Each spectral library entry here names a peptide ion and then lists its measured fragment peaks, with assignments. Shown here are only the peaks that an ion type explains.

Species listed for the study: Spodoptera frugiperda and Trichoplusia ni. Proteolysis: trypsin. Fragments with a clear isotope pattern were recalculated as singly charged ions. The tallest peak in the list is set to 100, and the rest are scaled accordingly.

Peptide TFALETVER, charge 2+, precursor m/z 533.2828
120.081/7 (imm F)
175.119/6 (y1)
191.118/2 (internal-FA-CO)
219.112/1 (internal-FA)
221.129/62 (a2)
249.124/26 (b2)
304.163/1 (y2)
320.161/15 (b3)
403.229/3 (y3)
504.278/12 (y4)
615.311/3 (y5-H2O)
633.321/28 (y5)
746.406/38 (y6)
817.443/100 (y7)
964.518/3 (y8)
Assignment confidence: 99%

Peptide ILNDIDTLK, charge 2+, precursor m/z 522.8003
129.103/1 (y1-H2O)
147.113/3 (y1)
199.181/43 (a2)
227.176/12 (b2)
228.135/1 (internal-LN)
230.077/3 (internal-ND)
260.197/3 (y2)
312.156/1 (internal-IDT-H2O)
330.167/2 (internal-IDT)
343.161/6 (internal-LND)
361.245/8 (y3)
445.194/1 (internal-DIDT)
456.246/2 (b4)
458.188/2 (internal-NDID)
458.261/1 (y4-H2O)
476.272/10 (y4)
589.357/12 (y5)
704.383/14 (y6)
785.402/1 (b7)
800.414/2 (y7-H2O)
801.401/11 (y7-NH3)
818.426/100 (y7)
913.501/1 (y8-H2O)
914.487/5 (y8-NH3)
931.511/46 (y8)
Assignment confidence: 99%

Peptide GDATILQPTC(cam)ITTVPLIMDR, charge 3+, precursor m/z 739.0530
175.119/6 (y1)
183.150/3 (internal-PL-CO)
211.144/4 (internal-PL)
244.092/2 (b3)
327.130/10 (b4-H2O)
341.128/3 (internal-PTC(cam)-H2O)
345.140/5 (b4)
359.140/5 (internal-PTC(cam))
421.188/3 (y3)
430.228/2 (a5)
440.213/11 (b5-H2O)
458.224/5 (b5)
472.225/4 (internal-PTC(cam)I)
534.272/8 (y4)
553.299/5 (b6-H2O)
571.306/4 (b6)
573.270/3 (internal-PTC(cam)IT)
647.356/5 (y5)
681.356/4 (b7-H2O)
699.367/5 (b7)
727.381/3 (y6-NH3)
744.408/100 (y6)
843.478/8 (y7)
944.526/14 (y8)
1045.572/18 (y9)
1057.502/3 (b10)
1158.656/4 (y10)
1318.692/2 (y11)
1516.781/4 (y13)
1626.843/6 (y14-H2O)
Assignment confidence: 99%

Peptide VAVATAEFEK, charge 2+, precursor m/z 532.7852
143.118/43 (a2)
147.113/5 (y1)
171.113/73 (b2)
242.151/2 (internal-AVA)
258.147/2 (y2-H2O)
270.182/14 (b3)
272.163/2 (internal-VAT)
276.157/5 (y2)
277.118/4 (internal-EF)
302.135/2 (internal-TAE)
341.221/2 (b4)
373.175/2 (internal-ATAE)
423.225/16 (y3)
552.265/8 (y4)
623.307/20 (y5)
724.351/57 (y6)
777.380/15 (y7-H2O)
795.390/100 (y7)
876.448/14 (y8-H2O)
894.458/82 (y8)
965.495/37 (y9)
Assignment confidence: 99%